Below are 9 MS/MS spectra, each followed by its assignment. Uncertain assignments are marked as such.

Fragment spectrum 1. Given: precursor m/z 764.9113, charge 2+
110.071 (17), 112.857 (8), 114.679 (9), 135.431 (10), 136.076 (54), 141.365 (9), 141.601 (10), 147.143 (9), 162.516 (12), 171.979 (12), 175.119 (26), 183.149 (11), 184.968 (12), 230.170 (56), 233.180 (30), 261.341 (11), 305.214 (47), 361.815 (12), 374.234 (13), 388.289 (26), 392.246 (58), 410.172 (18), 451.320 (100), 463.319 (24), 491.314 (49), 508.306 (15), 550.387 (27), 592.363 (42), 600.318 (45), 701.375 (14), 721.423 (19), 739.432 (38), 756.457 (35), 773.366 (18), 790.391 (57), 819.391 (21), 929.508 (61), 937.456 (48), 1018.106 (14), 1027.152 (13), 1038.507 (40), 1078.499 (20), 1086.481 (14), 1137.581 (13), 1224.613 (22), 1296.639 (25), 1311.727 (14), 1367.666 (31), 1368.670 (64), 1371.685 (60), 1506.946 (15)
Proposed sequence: [+304.2071]-SVTFW[+3.9949]C[+45.9877]K[+304.2071]
Confidence in the match: 40%
Lower-ranked matches: nothing close
Precursor neutral mass: 1527.808 Da
Peaks accounted for: intact tag at 305.21; b1 at 392.25; y1 at 451.32; a2 at 463.32; b2 at 491.31; b3 at 592.36; y2 at 600.32; b4-H2O at 721.42; b4 at 739.43; y3-NH3 at 773.37; y3 at 790.39; b5 at 929.51; y4 at 937.46; y5 at 1038.51; b6 at 1078.50; y6 at 1137.58

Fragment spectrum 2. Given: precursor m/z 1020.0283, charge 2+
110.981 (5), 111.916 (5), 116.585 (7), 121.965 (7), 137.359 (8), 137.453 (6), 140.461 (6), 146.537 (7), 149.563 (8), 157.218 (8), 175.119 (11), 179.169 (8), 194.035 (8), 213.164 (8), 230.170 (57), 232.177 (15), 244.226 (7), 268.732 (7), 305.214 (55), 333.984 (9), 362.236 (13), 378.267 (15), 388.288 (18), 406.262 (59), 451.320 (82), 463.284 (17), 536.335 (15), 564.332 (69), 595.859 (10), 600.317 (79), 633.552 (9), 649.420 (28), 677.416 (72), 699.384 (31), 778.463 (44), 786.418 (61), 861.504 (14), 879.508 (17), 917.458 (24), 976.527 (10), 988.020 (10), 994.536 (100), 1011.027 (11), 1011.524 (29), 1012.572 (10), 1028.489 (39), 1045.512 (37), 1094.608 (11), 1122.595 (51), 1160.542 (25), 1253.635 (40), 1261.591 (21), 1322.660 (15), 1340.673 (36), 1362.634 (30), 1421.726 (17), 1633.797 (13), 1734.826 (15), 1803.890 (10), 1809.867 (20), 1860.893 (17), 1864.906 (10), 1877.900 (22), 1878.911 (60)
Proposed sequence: [+304.2071]-TGTLTTN[+0.9840]QMSVC[+45.9877]K[+304.2071]
Confidence in the match: 90%
Lower-ranked matches: nothing close
Precursor neutral mass: 2038.042 Da
Peaks accounted for: intact tag at 305.21; a1 at 378.27; b1 at 406.26; y1 at 451.32; b2 at 463.28; a3 at 536.34; b3 at 564.33; y2 at 600.32; a4 at 649.42; b4 at 677.42; y3 at 699.38; b5 at 778.46; y4 at 786.42; b6-H2O at 861.50; b6 at 879.51; y5 at 917.46; b7-H2O at 976.53; b7 at 994.54; precursor-H2O(2+) at 1011.03; y6-NH3 at 1028.49; y6 at 1045.51; a8 at 1094.61; b8 at 1122.60; y7 at 1160.54; b9 at 1253.64; y8 at 1261.59; b10-H2O at 1322.66; b10 at 1340.67; y9 at 1362.63; b11-H2O at 1421.73; y12 at 1633.80

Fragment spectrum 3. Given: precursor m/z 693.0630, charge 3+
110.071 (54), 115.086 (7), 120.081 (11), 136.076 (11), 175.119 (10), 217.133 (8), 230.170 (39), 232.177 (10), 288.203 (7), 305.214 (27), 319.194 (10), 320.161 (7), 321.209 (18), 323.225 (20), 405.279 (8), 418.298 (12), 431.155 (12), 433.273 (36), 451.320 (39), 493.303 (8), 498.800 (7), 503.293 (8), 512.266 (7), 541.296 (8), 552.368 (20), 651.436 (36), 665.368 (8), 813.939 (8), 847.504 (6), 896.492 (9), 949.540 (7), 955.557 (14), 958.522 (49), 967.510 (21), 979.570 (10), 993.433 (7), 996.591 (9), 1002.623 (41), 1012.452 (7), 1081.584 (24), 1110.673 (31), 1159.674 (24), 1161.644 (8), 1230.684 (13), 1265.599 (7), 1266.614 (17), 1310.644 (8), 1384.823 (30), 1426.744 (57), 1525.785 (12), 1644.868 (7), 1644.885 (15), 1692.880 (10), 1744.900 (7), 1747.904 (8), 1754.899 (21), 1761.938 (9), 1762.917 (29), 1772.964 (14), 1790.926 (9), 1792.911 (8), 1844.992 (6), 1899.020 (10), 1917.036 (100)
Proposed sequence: (+304.21)-QFLFRPW(+31.99)DVTK(+304.21)
Confidence in the match: 85%
Lower-ranked matches: nothing close
Share of listed intensity explained: 30%
Precursor neutral mass: 2076.167 Da
Stretches of unproven order: F2-R5, P6-D8
Peaks accounted for: imm. F at 120.08; intact tag at 305.21; a1 at 405.28; int PW(+31.99)D at 431.16; b1 at 433.27; y1 at 451.32; b5(2+) at 498.80; y6(2+) at 541.30; y2 at 552.37; y3 at 651.44; b10(2+) at 813.94; y5-NH3 at 967.51; b5-NH3 at 979.57; b5 at 996.59; y6 at 1081.58; b8 at 1426.74

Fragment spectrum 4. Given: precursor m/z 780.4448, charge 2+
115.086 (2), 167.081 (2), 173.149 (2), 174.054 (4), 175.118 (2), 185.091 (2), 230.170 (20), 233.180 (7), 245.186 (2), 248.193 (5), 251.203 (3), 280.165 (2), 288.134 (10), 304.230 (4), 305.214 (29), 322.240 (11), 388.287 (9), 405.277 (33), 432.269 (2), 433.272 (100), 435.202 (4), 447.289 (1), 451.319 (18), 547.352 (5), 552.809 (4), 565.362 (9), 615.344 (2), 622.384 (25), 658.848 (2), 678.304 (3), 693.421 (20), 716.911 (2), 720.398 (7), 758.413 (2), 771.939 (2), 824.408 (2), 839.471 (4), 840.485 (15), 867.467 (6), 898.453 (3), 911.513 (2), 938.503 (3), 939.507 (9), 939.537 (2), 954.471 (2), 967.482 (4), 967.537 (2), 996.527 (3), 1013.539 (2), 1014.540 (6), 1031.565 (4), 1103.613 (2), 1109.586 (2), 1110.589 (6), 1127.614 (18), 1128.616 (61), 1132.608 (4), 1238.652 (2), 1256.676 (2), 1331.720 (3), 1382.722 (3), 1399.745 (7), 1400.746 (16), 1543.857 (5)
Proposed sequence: (+304.21)-QPW(+3.99)FAGNK(+304.21)
Confidence in the match: 90%
Lower-ranked matches: nothing close
Share of listed intensity explained: 57%
Precursor neutral mass: 1558.875 Da
Stretches of unproven order: P2-W3
Peaks accounted for: int PW(+3.99) at 288.13; intact tag at 305.21; a1 at 405.28; b1 at 433.27; int PW(+3.99)F at 435.20; y1 at 451.32; y2-H2O at 547.35; y2 at 565.36; y3 at 622.38; y4 at 693.42; b3 at 720.40; a4 at 839.47; y5 at 840.49; b4 at 867.47; b5 at 938.50; y6-NH3 at 1013.54; y7-NH3 at 1110.59; y7 at 1127.61

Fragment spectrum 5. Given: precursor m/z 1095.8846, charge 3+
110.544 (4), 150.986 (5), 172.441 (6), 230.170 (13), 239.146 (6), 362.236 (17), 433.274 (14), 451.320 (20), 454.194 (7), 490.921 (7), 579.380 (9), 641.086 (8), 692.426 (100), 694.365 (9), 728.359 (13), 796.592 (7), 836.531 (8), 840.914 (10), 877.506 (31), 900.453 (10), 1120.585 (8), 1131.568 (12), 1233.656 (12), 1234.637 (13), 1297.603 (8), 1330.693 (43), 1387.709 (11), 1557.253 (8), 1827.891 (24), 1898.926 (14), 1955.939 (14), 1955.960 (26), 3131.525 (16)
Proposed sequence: (+304.21)-GAP(+15.99)GDRGEAGPP(+15.99)GPAGFAGPP(+15.99)GADGQP(+15.99)GAK(+304.21)
Confidence in the match: 35%
Lower-ranked matches: nothing close
Precursor neutral mass: 3284.632 Da
Peaks accounted for: b1 at 362.24; b2 at 433.27; y1 at 451.32; int PP(+15.99)GAD at 454.19; y3 at 579.38; y4 at 692.43; y12(2+) at 694.37; b13(2+) at 728.36; b16(2+) at 840.91; y6 at 877.51; y9 at 1120.59; b9 at 1131.57; y10 at 1233.66; b26(2+) at 1297.60; y11 at 1330.69; y12 at 1387.71; b17 at 1827.89; b18 at 1898.93; b19 at 1955.96

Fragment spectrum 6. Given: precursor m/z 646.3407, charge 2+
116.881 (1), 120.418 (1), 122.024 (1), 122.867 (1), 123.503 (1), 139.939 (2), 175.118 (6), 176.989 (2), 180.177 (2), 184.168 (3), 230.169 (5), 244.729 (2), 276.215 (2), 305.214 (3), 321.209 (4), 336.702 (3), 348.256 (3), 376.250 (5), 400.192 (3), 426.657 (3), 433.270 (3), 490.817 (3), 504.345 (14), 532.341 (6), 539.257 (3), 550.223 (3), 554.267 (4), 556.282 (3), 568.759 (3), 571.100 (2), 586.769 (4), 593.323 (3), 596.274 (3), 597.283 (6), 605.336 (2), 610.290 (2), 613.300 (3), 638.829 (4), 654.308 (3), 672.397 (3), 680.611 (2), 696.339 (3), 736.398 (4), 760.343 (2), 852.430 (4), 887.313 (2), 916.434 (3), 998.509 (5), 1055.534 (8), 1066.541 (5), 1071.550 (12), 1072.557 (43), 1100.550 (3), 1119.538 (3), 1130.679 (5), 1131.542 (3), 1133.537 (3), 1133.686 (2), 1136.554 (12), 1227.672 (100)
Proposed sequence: (+304.21)-AGVM(+15.99)GPP(+15.99)GNR
Confidence in the match: 70%
Lower-ranked matches: nothing close
Precursor neutral mass: 1290.667 Da
Peaks accounted for: y1 at 175.12; intact tag at 305.21; a1 at 348.26; b1 at 376.25; b2 at 433.27; a3 at 504.35; b3 at 532.34; y5-NH3 at 539.26; y5 at 556.28; y6-NH3 at 596.27; y6 at 613.30; b5-CH4SO at 672.40; y7-CH4SO at 696.34; b5 at 736.40; y7 at 760.34; y9-CH4SO at 852.43; y9 at 916.43; b9-NH3 at 1100.55

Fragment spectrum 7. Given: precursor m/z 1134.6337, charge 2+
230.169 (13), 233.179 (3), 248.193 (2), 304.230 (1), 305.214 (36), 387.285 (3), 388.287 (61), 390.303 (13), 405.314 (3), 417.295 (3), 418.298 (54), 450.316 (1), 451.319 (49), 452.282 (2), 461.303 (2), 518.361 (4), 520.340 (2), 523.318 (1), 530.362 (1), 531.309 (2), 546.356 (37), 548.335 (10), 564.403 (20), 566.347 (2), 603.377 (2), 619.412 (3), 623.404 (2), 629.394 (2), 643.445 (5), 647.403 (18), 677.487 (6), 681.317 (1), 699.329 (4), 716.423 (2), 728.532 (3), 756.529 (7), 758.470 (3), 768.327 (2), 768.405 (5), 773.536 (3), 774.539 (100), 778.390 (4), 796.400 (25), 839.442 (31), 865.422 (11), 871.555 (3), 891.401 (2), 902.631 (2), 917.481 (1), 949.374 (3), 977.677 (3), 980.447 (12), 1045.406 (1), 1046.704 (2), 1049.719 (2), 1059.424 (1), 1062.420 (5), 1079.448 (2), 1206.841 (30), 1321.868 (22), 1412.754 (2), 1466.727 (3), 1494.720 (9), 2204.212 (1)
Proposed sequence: [+304.2071]-LQTC[+45.9877]C[+47.9847]DK[+304.2071]PLLK[+304.2071]
Confidence in the match: 40%
Lower-ranked matches: nothing close
Precursor neutral mass: 2267.253 Da
Peaks accounted for: intact tag at 305.21; a1 at 390.30; b1 at 418.30; y1 at 451.32; a2 at 518.36; int DK[+304.2071]-CO at 520.34; int K[+304.2071]P at 530.36; b2 at 546.36; int DK[+304.2071] at 548.34; y2 at 564.40; a3 at 619.41; b3-H2O at 629.39; int K[+304.2071]PL at 643.45; b3 at 647.40; y3 at 677.49; int C[+47.9847]DK[+304.2071] at 699.33; y4-H2O at 756.53; int DK[+304.2071]PL at 758.47; a4 at 768.41; y4 at 774.54; b4-H2O at 778.39; b4 at 796.40; y10-NH3(2+) at 917.48; b6 at 1062.42; y5 at 1206.84; y6 at 1321.87; a7 at 1466.73; b7 at 1494.72

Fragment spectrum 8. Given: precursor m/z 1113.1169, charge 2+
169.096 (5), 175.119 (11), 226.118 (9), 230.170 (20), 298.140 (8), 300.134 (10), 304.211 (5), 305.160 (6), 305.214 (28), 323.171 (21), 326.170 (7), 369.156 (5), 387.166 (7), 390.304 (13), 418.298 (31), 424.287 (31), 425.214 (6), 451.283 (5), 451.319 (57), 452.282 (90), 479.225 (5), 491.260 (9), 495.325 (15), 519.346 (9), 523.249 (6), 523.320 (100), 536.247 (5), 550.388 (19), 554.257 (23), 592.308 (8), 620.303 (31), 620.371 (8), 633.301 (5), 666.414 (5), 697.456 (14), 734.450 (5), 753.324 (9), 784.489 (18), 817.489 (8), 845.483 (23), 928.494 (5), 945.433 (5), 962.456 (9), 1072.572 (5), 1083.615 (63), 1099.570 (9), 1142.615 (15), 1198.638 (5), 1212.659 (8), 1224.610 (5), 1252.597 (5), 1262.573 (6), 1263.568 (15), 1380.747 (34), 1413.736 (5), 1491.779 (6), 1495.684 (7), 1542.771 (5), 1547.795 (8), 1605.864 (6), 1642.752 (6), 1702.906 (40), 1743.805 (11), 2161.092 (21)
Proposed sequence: (+304.21)-FAPPQPAEPW(+15.99)SFVK(+304.21)
Confidence in the match: 40%
Lower-ranked matches: (+304.21)-FAPPQPAEP(+15.99)WSFVK(+304.21) [35%]
Precursor neutral mass: 2224.219 Da
Peaks accounted for (top candidate): int AP at 169.10; int PQ at 226.12; int PAE at 298.14; int PW(+15.99) at 300.13; intact tag at 305.21; int PPQ at 323.17; int PW(+15.99)S-H2O at 369.16; int PW(+15.99)S at 387.17; a1 at 424.29; y1 at 451.32; b1 at 452.28; int PPQPA at 491.26; a2 at 495.33; int PQPAE at 523.25; b2 at 523.32; int W(+15.99)SFV at 536.25; y2 at 550.39; int PPQPAE at 620.30; b3 at 620.37; int PW(+15.99)SFV at 633.30; y3 at 697.46; y4 at 784.49; a5 at 817.49; b5 at 845.48; y6 at 1083.62; b8 at 1142.62; y7 at 1212.66; y9 at 1380.75; y10-NH3 at 1491.78; y11 at 1605.86; y12 at 1702.91

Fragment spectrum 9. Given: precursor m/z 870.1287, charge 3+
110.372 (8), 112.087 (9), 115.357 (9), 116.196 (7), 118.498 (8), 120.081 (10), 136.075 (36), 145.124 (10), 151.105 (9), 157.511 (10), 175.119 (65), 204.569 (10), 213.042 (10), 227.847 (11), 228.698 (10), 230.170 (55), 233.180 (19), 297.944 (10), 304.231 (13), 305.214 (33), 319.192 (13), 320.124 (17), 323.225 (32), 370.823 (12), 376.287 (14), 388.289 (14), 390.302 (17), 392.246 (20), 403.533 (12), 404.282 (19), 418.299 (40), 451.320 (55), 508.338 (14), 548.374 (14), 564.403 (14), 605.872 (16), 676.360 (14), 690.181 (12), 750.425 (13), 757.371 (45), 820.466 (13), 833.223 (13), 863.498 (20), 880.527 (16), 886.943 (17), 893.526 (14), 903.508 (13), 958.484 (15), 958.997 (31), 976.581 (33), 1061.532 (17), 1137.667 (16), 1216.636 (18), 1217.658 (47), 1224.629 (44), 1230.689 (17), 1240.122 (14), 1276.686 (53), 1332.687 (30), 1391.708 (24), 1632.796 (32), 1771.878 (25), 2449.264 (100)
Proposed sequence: (+304.21)-VSW(+3.99)RPPADDGGADILGYILER
Confidence in the match: 40%
Lower-ranked matches: nothing close
Precursor neutral mass: 2607.364 Da
Peaks accounted for: imm. R-NH3 at 112.09; imm. Y at 136.08; y1 at 175.12; intact tag at 305.21; a1 at 376.29; b1 at 404.28; y5-NH3 at 676.36; b4-NH3 at 820.47; y7 at 863.50; b16(2+) at 958.48; y8 at 976.58; b8 at 1217.66; y12 at 1276.69; b9 at 1332.69; y13 at 1391.71; b13 at 1632.80; y17 at 1771.88

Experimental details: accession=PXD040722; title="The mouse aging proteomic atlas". organism=Mus musculus. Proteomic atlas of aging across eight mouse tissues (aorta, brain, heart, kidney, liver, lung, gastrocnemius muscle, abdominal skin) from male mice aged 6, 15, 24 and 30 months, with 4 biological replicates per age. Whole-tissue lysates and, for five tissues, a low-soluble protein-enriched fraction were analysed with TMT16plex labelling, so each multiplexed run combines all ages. Protease for the digest: trypsin. Mass spectrometer: Orbitrap Fusion Lumos.